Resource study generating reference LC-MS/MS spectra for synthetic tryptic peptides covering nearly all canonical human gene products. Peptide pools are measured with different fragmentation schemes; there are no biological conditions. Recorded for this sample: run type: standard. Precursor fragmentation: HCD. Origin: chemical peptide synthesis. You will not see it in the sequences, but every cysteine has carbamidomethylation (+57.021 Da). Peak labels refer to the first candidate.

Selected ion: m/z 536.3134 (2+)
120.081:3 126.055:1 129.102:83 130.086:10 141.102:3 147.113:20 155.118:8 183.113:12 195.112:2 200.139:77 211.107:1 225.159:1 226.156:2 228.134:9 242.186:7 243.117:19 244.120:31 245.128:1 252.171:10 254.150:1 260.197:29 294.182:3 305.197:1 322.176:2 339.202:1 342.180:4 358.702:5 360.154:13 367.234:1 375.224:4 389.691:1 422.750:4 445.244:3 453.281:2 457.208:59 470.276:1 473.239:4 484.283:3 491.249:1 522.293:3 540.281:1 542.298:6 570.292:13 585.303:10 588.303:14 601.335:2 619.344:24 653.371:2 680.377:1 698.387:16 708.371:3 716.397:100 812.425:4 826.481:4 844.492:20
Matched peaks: y6 at 716.397 | y1-H2O at 129.102 | a2 at 200.139 | int(PPFD) at 457.208 | y2 at 260.197 | y5 at 619.344 | y7 at 844.492 | y1 at 147.113 | y6-H2O at 698.387 | int(PFD) at 360.154 | int(PPFDL) at 570.292 | y1-NH3 at 130.086 | b2 at 228.134 | y2-H2O at 242.186 | y6^2+ at 358.702 | int(PPF) at 342.180 | y3 at 375.224 | y7^2+ at 422.750 | int(PFDL) at 473.239 | y7-H2O at 826.481 | b7 at 812.425 | imm(F) at 120.081 | y4 at 522.293 | b4 at 453.281 | int(KP) at 226.156 | y5-H2O at 601.335 | int(PP) at 195.112 | b2-NH3 at 211.107 | b3-NH3 at 339.202 | int(PF) at 245.128 | int(KPPF) at 470.276 | b6-NH3 at 680.377
Top hit: NIKPPFDLK
Chance of being right: 0.99
Formula: C51H82N12O13
Theoretical neutral mass: 1070.6124 Da
Intensity explained: 79%
Precursor neutral mass: 1070.612 Da
Stretches of unproven order: N1-I2